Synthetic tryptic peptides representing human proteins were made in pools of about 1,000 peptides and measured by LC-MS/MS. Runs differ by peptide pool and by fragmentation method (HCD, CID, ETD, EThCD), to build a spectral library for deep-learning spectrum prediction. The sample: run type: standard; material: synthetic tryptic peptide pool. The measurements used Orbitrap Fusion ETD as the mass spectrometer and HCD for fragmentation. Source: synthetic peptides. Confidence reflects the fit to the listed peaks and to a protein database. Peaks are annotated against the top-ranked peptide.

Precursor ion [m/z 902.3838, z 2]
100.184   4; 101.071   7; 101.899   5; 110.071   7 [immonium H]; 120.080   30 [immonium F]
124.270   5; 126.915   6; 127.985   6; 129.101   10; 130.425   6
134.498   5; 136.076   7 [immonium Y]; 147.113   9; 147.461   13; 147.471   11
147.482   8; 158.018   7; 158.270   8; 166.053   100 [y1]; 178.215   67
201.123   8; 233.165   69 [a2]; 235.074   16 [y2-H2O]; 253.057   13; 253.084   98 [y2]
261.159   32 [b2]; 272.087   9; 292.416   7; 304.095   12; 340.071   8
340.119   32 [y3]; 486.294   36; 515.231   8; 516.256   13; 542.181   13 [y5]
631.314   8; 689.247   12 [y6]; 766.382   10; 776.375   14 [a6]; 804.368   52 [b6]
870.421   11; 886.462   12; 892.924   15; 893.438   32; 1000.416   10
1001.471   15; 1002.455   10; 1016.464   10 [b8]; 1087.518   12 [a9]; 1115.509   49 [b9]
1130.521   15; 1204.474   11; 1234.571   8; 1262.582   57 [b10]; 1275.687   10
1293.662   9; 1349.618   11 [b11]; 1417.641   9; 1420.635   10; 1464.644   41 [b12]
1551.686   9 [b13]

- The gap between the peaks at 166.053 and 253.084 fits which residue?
  Peak-to-peak difference 87.031; matches serine (S), residue mass 87.032.

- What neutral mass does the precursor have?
  It comes to 1802.753 Da, via (m/z − 1.00728) × 2.

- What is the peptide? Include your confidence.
  FIYENHPDVFSDSSM[Oxidation], near certain, 99%